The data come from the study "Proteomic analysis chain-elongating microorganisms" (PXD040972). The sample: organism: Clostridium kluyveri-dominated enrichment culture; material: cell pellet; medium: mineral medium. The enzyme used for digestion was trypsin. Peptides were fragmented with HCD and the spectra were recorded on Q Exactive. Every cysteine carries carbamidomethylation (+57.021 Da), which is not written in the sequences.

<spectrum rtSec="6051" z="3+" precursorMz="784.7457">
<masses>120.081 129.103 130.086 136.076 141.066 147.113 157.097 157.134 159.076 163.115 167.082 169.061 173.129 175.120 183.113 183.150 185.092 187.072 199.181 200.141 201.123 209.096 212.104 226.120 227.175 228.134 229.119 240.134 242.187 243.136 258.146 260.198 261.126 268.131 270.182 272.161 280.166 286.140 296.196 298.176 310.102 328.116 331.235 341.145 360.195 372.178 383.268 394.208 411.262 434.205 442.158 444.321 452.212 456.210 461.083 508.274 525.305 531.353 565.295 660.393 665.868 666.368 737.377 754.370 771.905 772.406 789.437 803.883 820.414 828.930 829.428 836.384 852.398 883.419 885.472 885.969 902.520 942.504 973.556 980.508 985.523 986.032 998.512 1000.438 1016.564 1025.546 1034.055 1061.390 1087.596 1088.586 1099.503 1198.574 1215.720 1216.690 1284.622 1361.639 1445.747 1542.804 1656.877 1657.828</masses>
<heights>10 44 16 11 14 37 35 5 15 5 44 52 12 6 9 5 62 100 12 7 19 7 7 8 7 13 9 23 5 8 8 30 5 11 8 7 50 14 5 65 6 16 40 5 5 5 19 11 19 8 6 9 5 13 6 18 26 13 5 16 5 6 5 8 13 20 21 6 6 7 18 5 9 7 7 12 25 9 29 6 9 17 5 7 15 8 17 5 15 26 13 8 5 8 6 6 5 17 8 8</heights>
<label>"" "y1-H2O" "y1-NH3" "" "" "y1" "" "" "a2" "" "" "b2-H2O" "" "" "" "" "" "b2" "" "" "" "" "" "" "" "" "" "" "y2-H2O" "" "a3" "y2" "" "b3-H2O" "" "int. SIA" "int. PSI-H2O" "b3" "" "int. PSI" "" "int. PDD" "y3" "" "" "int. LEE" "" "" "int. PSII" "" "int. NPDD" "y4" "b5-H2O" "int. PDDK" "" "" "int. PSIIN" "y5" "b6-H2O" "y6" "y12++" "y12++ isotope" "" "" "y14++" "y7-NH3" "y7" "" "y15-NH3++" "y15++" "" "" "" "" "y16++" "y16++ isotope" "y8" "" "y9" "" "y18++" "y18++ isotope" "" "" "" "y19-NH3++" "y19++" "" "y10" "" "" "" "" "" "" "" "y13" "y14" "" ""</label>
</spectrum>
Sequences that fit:
1. EGVPSIINPDDKNALEESIALK (confidence 99%)
Modified residues: none | Molecular formula: C102H170N26O37 | Theoretical neutral mass: 2351.2220 Da | Cleavages seen: 18 of 21 | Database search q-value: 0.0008 | Neutral mass: 2351.215 Da